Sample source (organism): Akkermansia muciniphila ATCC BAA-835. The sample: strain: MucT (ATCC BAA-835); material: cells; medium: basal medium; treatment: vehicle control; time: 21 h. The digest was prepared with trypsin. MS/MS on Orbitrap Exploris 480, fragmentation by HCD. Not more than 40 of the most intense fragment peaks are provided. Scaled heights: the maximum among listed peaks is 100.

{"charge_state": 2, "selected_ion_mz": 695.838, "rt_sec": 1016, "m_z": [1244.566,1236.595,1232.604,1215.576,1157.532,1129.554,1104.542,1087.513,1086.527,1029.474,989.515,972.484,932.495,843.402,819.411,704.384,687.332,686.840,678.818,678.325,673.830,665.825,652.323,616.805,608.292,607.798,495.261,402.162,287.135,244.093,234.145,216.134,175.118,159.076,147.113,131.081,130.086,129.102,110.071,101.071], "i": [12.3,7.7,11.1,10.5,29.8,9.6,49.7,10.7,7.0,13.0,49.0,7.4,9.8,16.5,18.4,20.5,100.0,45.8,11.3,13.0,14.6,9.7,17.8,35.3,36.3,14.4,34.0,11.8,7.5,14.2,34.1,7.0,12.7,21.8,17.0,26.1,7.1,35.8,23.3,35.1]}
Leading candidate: SAQDGLDRWQSK (confidence 99%)
Modified residues: none
Matched intensity: 88%
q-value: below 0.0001
Order not fixed by the main ion series: none
Fragment matches: 687.332 (parent-NH3++), 1104.542 (y9+), 989.515 (y8+), 686.840 (parent-H2O++), 608.292 (y10-NH3++), 129.102 (y1-H2O+), 616.805 (y10++), 101.071 (Q immonium), 234.145 (y2+), 495.261 (y8++), 1157.532 (b10+), 131.081 (a2+), 159.076 (b2+), 704.384 (y5+), 819.411 (y6+), 652.323 (y11++), 147.113 (y1+), 843.402 (b8+), 607.798 (y10-H2O++), 244.093 (QD internal), 1029.474 (b9+), 1244.566 (b11+), 402.162 (b4+), 1232.604 (y10+), 1087.513 (y9-NH3+), 1215.576 (y10-NH3+), 932.495 (y7+), 287.135 (b3+), 972.484 (y8-NH3+), 130.086 (y1-NH3+), 1086.527 (y9-H2O+), 216.134 (y2-H2O+)